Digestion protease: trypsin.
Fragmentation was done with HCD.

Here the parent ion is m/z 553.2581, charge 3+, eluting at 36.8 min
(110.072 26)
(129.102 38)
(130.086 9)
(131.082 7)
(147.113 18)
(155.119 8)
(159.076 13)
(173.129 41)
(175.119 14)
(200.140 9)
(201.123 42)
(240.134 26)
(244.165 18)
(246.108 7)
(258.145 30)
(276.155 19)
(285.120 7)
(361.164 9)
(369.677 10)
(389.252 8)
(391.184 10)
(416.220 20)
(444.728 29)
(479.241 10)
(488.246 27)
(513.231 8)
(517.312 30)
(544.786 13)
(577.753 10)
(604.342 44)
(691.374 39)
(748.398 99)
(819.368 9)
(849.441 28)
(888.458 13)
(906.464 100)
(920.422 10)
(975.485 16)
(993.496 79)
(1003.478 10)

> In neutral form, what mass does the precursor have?
Multiplying (m/z − 1.00728) by 3 gives a neutral mass of 1656.752 Da.

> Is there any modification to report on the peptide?
None to report.

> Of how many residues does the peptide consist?
Residues: 14.

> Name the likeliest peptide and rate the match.
KELDHDTADEIDEK
Confidence in the match: confident, 99%

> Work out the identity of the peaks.
y1 (147.113) | y2 (276.155) | y3 (391.184) | y7 (819.368) | y8 (920.422) | b2 (258.145) | b6²⁺ (369.677) | b9²⁺ (513.231) | b10²⁺ (577.753) | y1-H2O (129.102) | y1-NH3 (130.086) | b2-H2O (240.134) | b6-NH3²⁺ (361.164) | H immonium (110.072)

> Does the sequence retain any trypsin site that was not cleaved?
1, on the C-terminal side of K1.

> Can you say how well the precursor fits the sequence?
A theoretical m/z of 553.2566 puts the error at +2.8 ppm.

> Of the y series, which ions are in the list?
y1, y2, y3, y7 and y8.

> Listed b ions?
b2, b6, b9 and b10.